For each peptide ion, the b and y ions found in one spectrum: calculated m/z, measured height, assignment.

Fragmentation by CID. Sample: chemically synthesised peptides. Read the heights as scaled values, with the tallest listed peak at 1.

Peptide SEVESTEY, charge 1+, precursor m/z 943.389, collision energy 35
311.1237  0.003 y2
316.1503  0.061 b3
412.1714  0.010 y3
445.1929  0.122 b4
499.2035  0.059 y4
532.2249  0.071 b5
628.2460  0.068 y5
633.2726  0.124 b6
727.3145  0.183 y6
762.3152  1.000 b7

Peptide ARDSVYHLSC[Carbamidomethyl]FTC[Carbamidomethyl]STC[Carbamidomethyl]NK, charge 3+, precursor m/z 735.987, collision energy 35
211.0968  0.003 y3^2
215.6059  0.005 b4^2
228.1455  0.019 b2
261.1557  0.071 y2
305.1367  0.009 y5^2
343.1725  0.039 b3
346.6718  0.034 b6^2
385.1520  0.063 y6^2
415.2012  0.455 b7^2
421.1864  0.065 y3
430.2045  0.040 b4
435.6758  0.043 y7^2
471.7432  0.357 b8^2
509.2101  0.112 y8^2
515.2593  0.333 b9^2
522.2341  0.125 y4
529.2729  0.242 b5
589.2254  0.254 y9^2
595.2746  0.308 b10^2
609.2661  0.228 y5
632.7414  0.069 y10^2
668.8088  0.311 b11^2
689.2834  0.223 y11^2
692.3362  1.000 b6
719.3326  0.594 b12^2
757.8129  0.086 y12^2
769.2968  0.239 y6
829.3951  0.333 b7
839.3445  0.074 y13^2
870.3444  0.329 y7
888.8787  0.055 y14^2
893.3878  0.210 b15^2
942.4792  0.196 b8
973.4031  0.184 b16^2
989.9083  0.085 y16^2
1017.4128  0.311 y8
1029.5112  0.133 b9
1067.9587  0.012 y17^2
1177.4435  0.289 y9
1189.5419  0.019 b10
1264.4755  0.472 y10
1336.6102  0.032 b11
1377.5596  0.126 y11

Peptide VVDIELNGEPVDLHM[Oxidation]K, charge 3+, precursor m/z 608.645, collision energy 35
199.1441  0.255 b2
216.1072  0.001 y3^2
272.6492  0.011 y4^2
294.1482  0.022 y2
314.1711  0.216 b3
330.1627  0.011 y5^2
379.6969  0.004 y6^2
427.2551  0.108 b4
428.2233  0.184 y7^2
431.2071  0.017 y3
492.7446  0.010 y8^2
521.2553  0.087 y9^2
544.2912  0.061 y4
556.2977  0.127 b5
578.2768  0.146 y10^2
634.8188  0.471 y11^2
659.3181  0.035 y5
669.3818  0.070 b6
699.3401  1.000 y12^2
755.8821  0.618 y13^2
758.3865  0.017 y6
783.4247  0.032 b7
839.4113  0.011 b15^2
840.4462  0.017 b8
855.4393  0.180 y7
862.9298  0.295 y15^2
969.4888  0.033 b9
984.4819  0.006 y8
1041.5034  0.016 y9
1066.5415  0.002 b10
1155.5463  0.010 y10
1165.6100  0.001 b11
1268.6304  0.002 y11
1280.6368  0.004 b12
1393.7209  0.001 b13
1397.6730  0.001 y12

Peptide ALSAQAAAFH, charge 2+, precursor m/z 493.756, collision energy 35
156.0768  0.030 y1
185.1284  0.196 b2
272.1605  0.072 b3
303.1452  0.086 y2
322.6612  0.047 y6^2
343.1976  0.064 b4
358.1797  0.025 y7^2
374.1823  0.409 y3
401.6957  0.294 y8^2
445.2194  0.285 y4
458.2378  0.046 y9^2
471.2562  0.160 b5
516.2565  0.316 y5
542.2933  0.147 b6
613.3304  0.277 b7
644.3151  0.300 y6
684.3675  0.062 b8
715.3522  0.163 y7
802.3842  1.000 y8
831.4359  0.051 b9
915.4683  0.001 y9

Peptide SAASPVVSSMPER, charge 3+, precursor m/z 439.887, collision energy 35
159.0764  0.210 b2
175.1190  0.021 y1
201.1108  0.032 y3^2
230.1135  0.045 b3
304.1616  0.008 y2
310.1471  0.014 y5^2
317.1456  0.024 b4
353.6631  0.033 y6^2
401.2143  0.106 y3
403.1973  0.042 y7^2
414.1983  0.028 b5
501.2579  0.176 y9^2
513.2667  0.035 b6
532.2548  0.035 y4
544.7739  0.177 y10^2
580.2924  1.000 y11^2
612.3351  0.015 b7
615.8110  0.015 y12^2
619.2868  0.024 y5
699.3672  0.004 b8
706.3188  0.028 y6
786.3992  0.011 b9
805.3873  0.021 y7
904.4557  0.002 y8
917.4397  0.001 b10
1001.5084  0.001 y9

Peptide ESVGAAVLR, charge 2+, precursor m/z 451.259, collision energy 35
175.1190  0.091 y1
217.0819  0.032 b2
265.1765  0.001 y5^2
288.2030  0.436 y2
293.6872  0.006 y6^2
316.1503  0.031 b3
343.2214  0.241 y7^2
373.1718  0.035 b4
387.2714  0.505 y3
444.2089  0.035 b5
458.3085  1.000 y4
515.2460  0.023 b6
529.3456  0.157 y5
586.3671  0.429 y6
614.3144  0.021 b7
685.4355  0.096 y7
727.3985  0.019 b8
772.4676  0.007 y8

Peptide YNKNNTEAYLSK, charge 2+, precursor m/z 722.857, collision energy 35
234.1448  0.289 y2
278.1135  0.072 b2
347.2289  0.183 y3
368.1747  0.023 b6^2
406.2085  0.136 b3
406.2134  0.136 y7^2
463.2349  0.025 y8^2
468.2145  0.036 b8^2
510.2922  0.190 y4
520.2514  0.292 b4
520.2563  0.292 y9^2
581.3293  0.282 y5
584.3038  0.867 y10^2
606.2882  0.149 b10^2
634.2944  0.125 b5
641.3253  0.565 y11^2
649.8042  0.865 b11^2
710.3719  0.191 y6
735.3420  0.049 b6
811.4196  0.249 y7
864.3846  0.120 b7
925.4625  0.283 y8
935.4218  0.179 b8
1039.5055  1.000 y9
1098.4851  0.139 b9
1167.6005  0.166 y10
1211.5691  0.380 b10
1281.6433  0.064 y11
1298.6012  0.194 b11

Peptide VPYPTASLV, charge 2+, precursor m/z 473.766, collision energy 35
197.1284  0.009 b2
231.1703  0.036 y2
318.2024  0.017 y3
360.1918  0.076 b3
389.2395  0.069 y4
457.2445  0.108 b4
490.2871  0.153 y5
558.2922  0.019 b5
587.3399  0.024 y6
629.3293  0.015 b6
716.3614  0.076 b7
750.4033  0.007 y7
829.4454  1.000 b8
847.4560  0.015 y8

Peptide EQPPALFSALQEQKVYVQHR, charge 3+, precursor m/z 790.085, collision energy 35
258.1085  0.090 b2
270.1561  0.005 y4^2
312.1779  0.007 y2
355.1612  0.035 b3
440.2365  0.033 y3
452.2140  0.004 b4
465.2694  0.020 y7^2
523.2511  0.004 b5
539.3049  0.033 y4
636.3351  0.030 b6
702.3682  0.088 y5
714.3913  0.058 y11^2
783.4036  0.011 b7
784.4094  0.003 b14^2
793.4259  0.059 y13^2
801.4366  0.018 y6
866.9601  1.000 y14^2
870.4356  0.016 b8
915.4753  0.025 b16^2
923.5021  0.467 y15^2
929.5316  0.031 y7
941.4727  0.015 b9
965.0095  0.014 b17^2
1007.5471  0.487 y17^2
1057.5901  0.957 y8
1097.5682  0.024 b19^2
1182.6154  0.014 b11
1186.6327  0.012 y9
1311.6580  0.005 b12
1314.6913  0.008 y10
1439.7166  0.006 b13
1567.8115  0.003 b14

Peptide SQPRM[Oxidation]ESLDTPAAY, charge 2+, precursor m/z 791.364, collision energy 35
253.1183  0.028 y2
313.1506  0.036 b3
324.1554  0.010 y3
421.2082  0.395 y4
469.2518  0.014 b4
473.2266  0.011 b8^2
522.2559  0.162 y5
581.2639  0.037 b10^2
616.2872  0.016 b5
629.7902  0.073 b11^2
635.2926  0.024 y11^2
637.2828  0.052 y6
665.3088  0.351 b12^2
683.8190  0.568 y12^2
700.8274  1.000 b13^2
745.3298  0.076 b6
750.3668  0.047 y7
832.3618  0.039 b7
837.3989  0.034 y8
945.4459  0.161 b8
966.4415  0.018 y9
1060.4728  0.269 b9
1113.4769  0.019 y10
1161.5205  0.756 b10
1258.5732  0.003 b11
1269.5780  0.004 y11
1329.6104  0.019 b12
1366.6307  0.115 y12
1400.6475  0.002 b13

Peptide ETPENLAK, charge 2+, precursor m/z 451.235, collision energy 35
147.1128  0.024 y1
218.1499  0.056 y2
231.0975  0.047 b2
328.1503  0.007 b3
331.2340  0.041 y3
336.1898  1.000 y6^2
386.7136  0.002 y7^2
445.2769  0.046 y4
457.1929  0.001 b4
571.2358  0.001 b5
574.3195  0.019 y5
671.3723  0.187 y6
755.3570  0.002 b7
772.4199  0.001 y7

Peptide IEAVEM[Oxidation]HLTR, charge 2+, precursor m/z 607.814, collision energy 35
175.1190  0.035 y1
243.1339  0.154 b2
276.1666  0.128 y2
314.1711  0.181 b3
337.1761  0.027 y5^2
389.2507  0.093 y3
401.6974  0.038 y6^2
413.2395  0.056 b4
413.6918  0.056 b7^2
451.2317  0.083 y7^2
470.2339  0.017 b8^2
486.7502  1.000 y8^2
520.7577  0.074 b9^2
526.3096  0.141 y4
542.2820  0.179 b5
551.2715  0.261 y9^2
673.3450  0.179 y5
689.3174  0.027 b6
802.3876  0.589 y6
826.3763  0.073 b7
901.4560  0.214 y7
939.4604  0.133 b8
972.4931  0.381 y8
1040.5081  0.037 b9
1101.5358  0.030 y9